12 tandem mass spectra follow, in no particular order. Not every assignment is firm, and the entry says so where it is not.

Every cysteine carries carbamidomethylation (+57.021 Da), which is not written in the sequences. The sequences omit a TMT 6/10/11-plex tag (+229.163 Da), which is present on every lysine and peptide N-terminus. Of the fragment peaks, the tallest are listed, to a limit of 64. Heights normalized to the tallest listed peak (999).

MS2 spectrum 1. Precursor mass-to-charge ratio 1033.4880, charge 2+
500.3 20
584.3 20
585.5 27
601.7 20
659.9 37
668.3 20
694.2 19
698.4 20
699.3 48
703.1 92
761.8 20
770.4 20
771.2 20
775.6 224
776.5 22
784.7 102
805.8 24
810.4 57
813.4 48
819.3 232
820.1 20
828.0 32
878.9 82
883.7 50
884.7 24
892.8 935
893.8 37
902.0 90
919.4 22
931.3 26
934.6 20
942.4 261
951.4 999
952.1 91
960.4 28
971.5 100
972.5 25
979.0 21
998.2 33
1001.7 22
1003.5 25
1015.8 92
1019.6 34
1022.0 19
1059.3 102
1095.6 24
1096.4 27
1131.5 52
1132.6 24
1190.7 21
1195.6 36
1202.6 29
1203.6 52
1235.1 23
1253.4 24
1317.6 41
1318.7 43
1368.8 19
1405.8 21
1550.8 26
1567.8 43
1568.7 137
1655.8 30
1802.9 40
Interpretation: LQNLDGTCADSYSFVF
Confidence in the match: 90%
Next best: none found
Mass error: -2.5 ppm; Share of listed intensity explained: 9%; Organism: Rattus norvegicus; Precursor neutral mass: 2064.961 Da
Ions assigned: b4 = 698.4; b5 = 813.4; b7 = 971.5; b7 M+1 = 972.5; b8 = 1131.5; b8 M+1 = 1132.6; b9 = 1202.6; y11 = 1253.4; b10 = 1317.6; b12-NH3 = 1550.8; b12 = 1567.8

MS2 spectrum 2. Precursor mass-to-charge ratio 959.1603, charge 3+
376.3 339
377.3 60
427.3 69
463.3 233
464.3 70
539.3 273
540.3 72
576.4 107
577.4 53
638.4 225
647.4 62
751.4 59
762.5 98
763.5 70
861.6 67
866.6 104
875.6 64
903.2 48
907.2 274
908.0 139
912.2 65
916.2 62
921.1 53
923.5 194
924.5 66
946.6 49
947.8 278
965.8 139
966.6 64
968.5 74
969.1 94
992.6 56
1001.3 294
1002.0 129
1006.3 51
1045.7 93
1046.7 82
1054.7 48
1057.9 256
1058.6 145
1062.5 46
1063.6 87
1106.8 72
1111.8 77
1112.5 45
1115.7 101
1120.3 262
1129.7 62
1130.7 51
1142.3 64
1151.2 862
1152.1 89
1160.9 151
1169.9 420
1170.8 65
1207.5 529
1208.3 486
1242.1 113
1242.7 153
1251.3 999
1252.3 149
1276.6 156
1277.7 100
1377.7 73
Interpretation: QQN(+0.98)SYGGFSSTQDTVVALDALSK
Confidence in the match: 50%
Next best: Q(+0.98)QNSYGGFSSTQDTVVALDALSK (15%); QQNSYGGFSSTQ(+0.98)DTVVALDALSK (10%); QQ(+0.98)NSYGGFSSTQDTVVALDALSK (10%)
Precursor neutral mass: 2874.459 Da
Ions assigned, taking the likeliest candidate: y1 = 376.3; y1 M+1 = 377.3; y2 = 463.3; y2 M+1 = 464.3; y3 = 576.4; y3 M+1 = 577.4; y4 = 647.4; y5 = 762.5; b14^2+ = 866.6; y6 = 875.6; b15-H2O^2+ = 907.2; y7 = 946.6; b16^2+ = 965.8; b17^2+ = 1001.3; y8 = 1045.7; b18^2+ = 1057.9; b8 = 1112.5; b21^2+ = 1207.5; b22-H2O^2+ or b22-NH3^2+ = 1242.1

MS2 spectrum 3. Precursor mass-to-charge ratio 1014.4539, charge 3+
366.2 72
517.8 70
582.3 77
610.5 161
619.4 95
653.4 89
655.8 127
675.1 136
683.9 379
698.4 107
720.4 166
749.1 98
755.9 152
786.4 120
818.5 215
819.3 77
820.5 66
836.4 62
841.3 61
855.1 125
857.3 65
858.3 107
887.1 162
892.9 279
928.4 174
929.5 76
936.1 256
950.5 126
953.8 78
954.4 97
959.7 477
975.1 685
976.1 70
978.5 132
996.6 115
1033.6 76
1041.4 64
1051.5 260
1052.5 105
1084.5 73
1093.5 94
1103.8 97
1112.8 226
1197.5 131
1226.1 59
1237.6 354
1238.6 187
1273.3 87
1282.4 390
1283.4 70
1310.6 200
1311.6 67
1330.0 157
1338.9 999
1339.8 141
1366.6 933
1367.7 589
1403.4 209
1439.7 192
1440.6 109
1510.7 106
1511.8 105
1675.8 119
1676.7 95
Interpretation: GFTDADNTWEPEENLDCPELIEAF
Confidence in the match: 90%
Next best: none found
Mass error: -2.9 ppm; Share of listed intensity explained: 56%; Precursor neutral mass: 3040.340 Da
Ions assigned: y3 = 366.2; b9^2+ = 619.4; b10^2+ = 683.9; y7 = 818.5; y7 M+1 = 819.3; b6 = 836.4; b7 = 950.5; b15^2+ = 975.1; y8 = 978.5; b8-H2O = 1033.6; b8 = 1051.5; b8 M+1 = 1052.5; y9 = 1093.5; b17^2+ = 1112.8; b9 = 1237.6; b9 M+1 = 1238.6; b20-H2O^2+ = 1273.3; b20^2+ = 1282.4; b21^2+ = 1338.9; b10 = 1366.6; b10 M+1 = 1367.7; b22^2+ = 1403.4; y14 = 1675.8; y14 M+1 = 1676.7

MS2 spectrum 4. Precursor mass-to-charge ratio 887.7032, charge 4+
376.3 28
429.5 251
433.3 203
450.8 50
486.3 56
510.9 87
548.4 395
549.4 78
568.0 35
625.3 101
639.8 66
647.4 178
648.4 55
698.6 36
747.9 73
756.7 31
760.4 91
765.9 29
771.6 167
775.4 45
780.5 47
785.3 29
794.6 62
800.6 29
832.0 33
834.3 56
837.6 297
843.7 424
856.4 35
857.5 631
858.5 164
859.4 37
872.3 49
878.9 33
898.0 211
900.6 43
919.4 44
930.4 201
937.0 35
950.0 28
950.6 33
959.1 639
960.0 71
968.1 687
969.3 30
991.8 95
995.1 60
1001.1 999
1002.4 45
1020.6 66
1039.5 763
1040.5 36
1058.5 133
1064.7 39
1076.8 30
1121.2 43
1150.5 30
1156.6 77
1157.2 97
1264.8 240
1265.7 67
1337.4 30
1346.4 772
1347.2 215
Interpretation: GTHMEN(+0.98)AYDFYKPNLASEYPLVDGK
Confidence in the match: 95%
Next best: none found
Mass error: -3.2 ppm; Share of listed intensity explained: 82%; Organism: Rattus norvegicus; Precursor neutral mass: 3546.784 Da
Ions assigned: y1 = 376.3; y6^2+ = 429.5; y2 = 433.3; b6^2+ = 450.8; b7^2+ = 486.3; y7^2+ = 510.9; y3 = 548.4; y3 M+1 = 549.4; b9^2+ = 625.3; y4 = 647.4; y4 M+1 = 648.4; y5 = 760.4; b16^3+ or b11-H2O^2+ = 771.6; b11^2+ = 780.5; b5 = 785.3; b18^3+ = 843.7; y6 = 857.5; y6 M+1 = 858.5; b19^3+ = 898.0; b6 = 900.6; b20^3+ = 930.4; b12-H2O^2+ = 950.0; b12^2+ = 959.1; b21^3+ = 968.1; y14^2+ = 995.1; b22^3+ = 1001.1; y7 = 1020.6; b23^3+ = 1039.5; b24^3+ = 1058.5; b14^2+ = 1064.7; y15^2+ = 1076.8; b15^2+ = 1121.2; b16^2+ = 1156.6; b18^2+ = 1264.8; b19^2+ = 1346.4

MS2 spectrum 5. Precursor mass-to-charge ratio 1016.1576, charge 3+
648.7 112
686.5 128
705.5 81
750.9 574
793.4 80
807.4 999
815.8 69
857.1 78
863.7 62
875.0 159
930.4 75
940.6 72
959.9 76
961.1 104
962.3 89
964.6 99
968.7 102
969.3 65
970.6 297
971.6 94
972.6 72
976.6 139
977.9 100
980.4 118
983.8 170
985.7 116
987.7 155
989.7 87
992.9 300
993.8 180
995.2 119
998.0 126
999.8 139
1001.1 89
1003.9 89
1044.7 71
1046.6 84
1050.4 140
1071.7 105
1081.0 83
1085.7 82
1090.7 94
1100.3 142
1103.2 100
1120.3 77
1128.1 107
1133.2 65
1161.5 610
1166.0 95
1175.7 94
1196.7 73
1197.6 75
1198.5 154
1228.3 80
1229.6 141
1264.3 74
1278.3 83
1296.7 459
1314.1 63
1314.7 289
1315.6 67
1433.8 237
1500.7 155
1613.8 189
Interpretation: VTEDENDEPIEIPSEDDGTVLLSTVT
Confidence in the match: 60%
Next best: none found
Precursor neutral mass: 3045.451 Da
Ions assigned: b11^2+ = 750.9; b12^2+ = 807.4; b8 = 1161.5; b20-H2O^2+ = 1198.5; b21^2+ = 1264.3; y14 = 1433.8; b11 = 1500.7; b12 = 1613.8

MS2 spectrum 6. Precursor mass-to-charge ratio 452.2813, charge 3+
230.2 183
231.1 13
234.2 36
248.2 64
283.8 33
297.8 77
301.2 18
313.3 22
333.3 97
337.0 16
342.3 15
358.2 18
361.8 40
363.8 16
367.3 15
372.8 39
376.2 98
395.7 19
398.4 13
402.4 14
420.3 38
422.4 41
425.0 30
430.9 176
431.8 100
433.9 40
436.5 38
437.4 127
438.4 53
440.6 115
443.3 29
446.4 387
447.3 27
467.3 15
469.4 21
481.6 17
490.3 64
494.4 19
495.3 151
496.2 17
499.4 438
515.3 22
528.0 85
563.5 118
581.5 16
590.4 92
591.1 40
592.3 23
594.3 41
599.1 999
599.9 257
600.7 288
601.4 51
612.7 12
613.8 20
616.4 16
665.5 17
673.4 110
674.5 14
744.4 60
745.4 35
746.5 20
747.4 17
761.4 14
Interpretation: AGHVAGTRK
Confidence in the match: 99%
Next best: none found
Mass error: -1.9 ppm; Share of listed intensity explained: 34%; Organism: Rattus norvegicus; Precursor neutral mass: 1353.822 Da
Ions assigned: b4^2+ = 297.8; b5^2+ or y7^3+ = 333.3; b6^2+ = 361.8; y1 = 376.2; y6^2+ = 430.9; p-H2O^3+ = 446.4; b3 = 495.3; b3 M+1 = 496.2; y7^2+ = 499.4; y8^2+ = 528.0; b4 = 594.3; y4-NH3 = 673.4; y4-NH3 M+1 = 674.5

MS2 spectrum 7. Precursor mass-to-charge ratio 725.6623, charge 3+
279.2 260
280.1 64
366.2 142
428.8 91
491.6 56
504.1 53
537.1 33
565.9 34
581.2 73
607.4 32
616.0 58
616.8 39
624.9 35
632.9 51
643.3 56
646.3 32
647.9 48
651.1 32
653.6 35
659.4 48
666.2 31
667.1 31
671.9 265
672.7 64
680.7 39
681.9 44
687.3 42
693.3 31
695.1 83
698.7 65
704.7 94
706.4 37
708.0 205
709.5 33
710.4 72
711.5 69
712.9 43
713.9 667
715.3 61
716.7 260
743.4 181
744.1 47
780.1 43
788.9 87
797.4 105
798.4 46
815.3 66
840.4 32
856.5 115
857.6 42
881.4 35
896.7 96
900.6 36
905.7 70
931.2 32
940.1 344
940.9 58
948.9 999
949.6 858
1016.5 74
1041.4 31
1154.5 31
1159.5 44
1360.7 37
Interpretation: DAEVVLCGGTESM(+15.99)SQSPY
Confidence in the match: 90%
Next best: none found
Mass error: -2.7 ppm; Share of listed intensity explained: 45%; Organism: Rattus norvegicus; Precursor neutral mass: 2173.965 Da
Ions assigned: y2 = 279.2; y3 = 366.2; b6^2+ = 428.8; b9^2+ = 565.9; y5 = 581.2; b11-H2O^2+ = 671.9; y13-H2O^2+ = 708.0; b5 = 743.4; b13-H2O^2+ = 788.9; y7 = 815.3; b6 = 856.5; b6 M+1 = 857.6; b15-H2O^2+ = 896.7; b16-H2O^2+ = 940.1; b16^2+ = 948.9; b7 = 1016.5; y11 = 1159.5; b11 = 1360.7

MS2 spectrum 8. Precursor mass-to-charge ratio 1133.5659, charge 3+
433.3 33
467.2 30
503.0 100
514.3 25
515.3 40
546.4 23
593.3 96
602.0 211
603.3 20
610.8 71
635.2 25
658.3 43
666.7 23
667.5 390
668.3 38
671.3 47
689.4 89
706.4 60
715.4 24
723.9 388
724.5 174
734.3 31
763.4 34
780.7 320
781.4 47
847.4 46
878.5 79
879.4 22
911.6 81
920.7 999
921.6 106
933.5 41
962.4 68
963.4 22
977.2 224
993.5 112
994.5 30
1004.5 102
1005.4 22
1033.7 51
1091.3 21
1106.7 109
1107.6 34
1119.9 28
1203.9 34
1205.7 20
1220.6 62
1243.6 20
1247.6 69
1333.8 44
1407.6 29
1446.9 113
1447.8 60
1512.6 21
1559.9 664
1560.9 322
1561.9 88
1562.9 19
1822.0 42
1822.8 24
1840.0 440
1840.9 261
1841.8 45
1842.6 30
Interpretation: VADSSPFASELLIPDDCFVLDN(+0.98)GLCGK
Confidence in the match: 98%
Next best: none found
Mass error: -2.0 ppm; Share of listed intensity explained: 80%; Organism: Rattus norvegicus; Precursor neutral mass: 3397.676 Da
Ions assigned: y2 = 433.3; b8^2+ = 503.0; b3 = 515.3; y3 = 593.3; b11^2+ = 667.5; b5-H2O = 671.3; b5 = 689.4; y4 = 706.4; b12^2+ = 723.9; y5 = 763.4; b13^2+ = 780.7; y6 = 878.5; y6 M+1 = 879.4; y14-H2O^2+ = 911.6; y14^2+ = 920.7; b7 = 933.5; y15^2+ = 977.2; y7 = 993.5; y7 M+1 = 994.5; b8 = 1004.5; b8 M+1 = 1005.4; y16^2+ = 1033.7; y8 = 1106.7; y8 M+1 = 1107.6; b20^2+ = 1203.9; y9 = 1205.7; b10 = 1220.6; b11 = 1333.8; b12 = 1446.9; b12 M+1 = 1447.8; b13 = 1559.9; b13 M+1 = 1560.9; y14-H2O = 1822.0; y14-H2O M+1 = 1822.8; y14 = 1840.0; y14 M+1 = 1840.9

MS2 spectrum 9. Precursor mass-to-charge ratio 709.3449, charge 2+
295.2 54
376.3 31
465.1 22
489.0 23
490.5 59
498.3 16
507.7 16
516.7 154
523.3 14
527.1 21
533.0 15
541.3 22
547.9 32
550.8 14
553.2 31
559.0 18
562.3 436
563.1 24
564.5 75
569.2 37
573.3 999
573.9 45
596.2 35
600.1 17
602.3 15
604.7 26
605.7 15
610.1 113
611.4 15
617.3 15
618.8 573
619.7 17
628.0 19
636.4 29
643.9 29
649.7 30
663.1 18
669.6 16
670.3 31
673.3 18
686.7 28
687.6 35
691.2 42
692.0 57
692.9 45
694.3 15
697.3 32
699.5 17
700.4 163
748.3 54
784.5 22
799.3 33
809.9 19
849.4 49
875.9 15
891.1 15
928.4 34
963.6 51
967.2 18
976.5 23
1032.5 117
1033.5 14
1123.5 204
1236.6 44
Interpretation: FLEETNCLY
Confidence in the match: 90%
Next best: none found
Mass error: -3.2 ppm; Share of listed intensity explained: 17%; Organism: Rattus norvegicus; Precursor neutral mass: 1416.675 Da
Ions assigned: y2 = 295.2; y4 = 569.2; y5 = 670.3; p-H2O^2+ = 700.4; b4 = 748.3; y6 = 799.3; b5 = 849.4; y7 = 928.4; b6 = 963.6; b7 = 1123.5; b8 = 1236.6

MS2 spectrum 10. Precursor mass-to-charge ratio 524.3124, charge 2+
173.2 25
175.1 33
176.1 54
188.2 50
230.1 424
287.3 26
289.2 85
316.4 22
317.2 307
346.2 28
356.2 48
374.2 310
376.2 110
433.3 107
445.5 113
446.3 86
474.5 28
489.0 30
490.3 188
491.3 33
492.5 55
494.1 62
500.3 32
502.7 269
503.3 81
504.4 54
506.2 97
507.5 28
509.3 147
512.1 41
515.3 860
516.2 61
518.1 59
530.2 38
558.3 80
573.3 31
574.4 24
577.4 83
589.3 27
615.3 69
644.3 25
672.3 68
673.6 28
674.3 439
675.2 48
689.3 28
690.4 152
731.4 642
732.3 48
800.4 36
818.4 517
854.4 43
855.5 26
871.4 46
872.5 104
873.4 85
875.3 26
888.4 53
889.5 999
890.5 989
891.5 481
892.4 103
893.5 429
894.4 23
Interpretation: SGPSGGK
Confidence in the match: 99%
Next best: none found
Mass error: -2.2 ppm; Share of listed intensity explained: 36%; Organism: Rattus norvegicus; Precursor neutral mass: 1046.610 Da
Ions assigned: a1 = 289.2; b1 = 317.2; a2 = 346.2; b2-H2O = 356.2; b2 = 374.2; y1 = 376.2; y2 = 433.3; y3 = 490.3; y3 M+1 = 491.3; p-H2O^2+ = 515.3; b4 = 558.3; y4 = 577.4; b5 = 615.3; b6 = 672.3; y5 = 674.3; y5 M+1 = 675.2; y6 = 731.4; y6 M+1 = 732.3

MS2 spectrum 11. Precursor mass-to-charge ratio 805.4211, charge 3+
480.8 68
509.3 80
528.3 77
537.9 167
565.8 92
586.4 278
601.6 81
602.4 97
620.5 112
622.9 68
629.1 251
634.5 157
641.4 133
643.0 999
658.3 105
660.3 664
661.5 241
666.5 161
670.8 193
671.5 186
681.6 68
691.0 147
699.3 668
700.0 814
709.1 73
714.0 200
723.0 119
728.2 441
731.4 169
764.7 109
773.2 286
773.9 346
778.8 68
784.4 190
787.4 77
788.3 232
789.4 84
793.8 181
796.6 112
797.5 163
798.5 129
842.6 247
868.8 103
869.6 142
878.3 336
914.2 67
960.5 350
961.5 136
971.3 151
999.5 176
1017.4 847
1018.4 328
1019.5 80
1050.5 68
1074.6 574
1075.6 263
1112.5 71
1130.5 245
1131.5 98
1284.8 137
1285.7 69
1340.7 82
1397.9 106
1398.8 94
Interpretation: GQILTM(+15.99)ANPIIGN(+0.98)GGAPDTTAR
Confidence in the match: 80%
Next best: none found
Precursor neutral mass: 2413.241 Da
Ions assigned: y11^2+ = 509.3; b3 = 528.3; y12^2+ = 565.8; b4 = 641.4; b10^2+ = 643.0; y6 = 660.3; y6 M+1 = 661.5; y14^2+ = 670.8; b11^2+ = 699.3; b12^2+ or y15^2+ = 728.2; y7 = 731.4; y8 = 788.3; y8 M+1 = 789.4; b15^2+ = 842.6; b16^2+ = 878.3; b7 or y10 = 960.5; y11-H2O = 999.5; y11 = 1017.4; y11 M+1 = 1018.4; b8 = 1074.6; b8 M+1 = 1075.6; y12-H2O = 1112.5; y12 = 1130.5; y12 M+1 = 1131.5; b10 = 1284.8; b10 M+1 = 1285.7; y14 = 1340.7; b11 = 1397.9; b11 M+1 = 1398.8

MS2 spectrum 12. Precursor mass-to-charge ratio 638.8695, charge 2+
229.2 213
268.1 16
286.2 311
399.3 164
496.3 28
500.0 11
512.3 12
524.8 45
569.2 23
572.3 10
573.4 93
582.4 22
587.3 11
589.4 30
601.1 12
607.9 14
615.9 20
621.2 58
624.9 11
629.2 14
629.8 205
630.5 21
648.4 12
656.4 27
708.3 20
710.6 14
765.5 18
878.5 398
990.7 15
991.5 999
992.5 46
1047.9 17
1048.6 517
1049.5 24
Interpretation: DLYSGLIGPL
Confidence in the match: 99%
Next best: none found
Mass error: -2.6 ppm; Share of listed intensity explained: 84%; Organism: Rattus norvegicus; Precursor neutral mass: 1275.724 Da
Ions assigned: y2 = 229.2; y3 = 286.2; y4 = 399.3; p-H2O^2+ = 629.8; y7 = 656.4; b6 = 878.5; b7 = 991.5; b7 M+1 = 992.5; b8 = 1048.6; b8 M+1 = 1049.5

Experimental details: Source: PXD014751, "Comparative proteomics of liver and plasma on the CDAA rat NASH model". Sample species: Rattus norvegicus. Sample details: strain: Han Wistar (RjHan:WI); time: 12 weeks on diet; diet: CDAA and CSAA animals mixed in one TMT plex. Protease for the digest: trypsin. The instrument in this experiment was Orbitrap Fusion Lumos; ions were fragmented by CID. Low-resolution MS/MS; allow 0.5 m/z on fragment masses.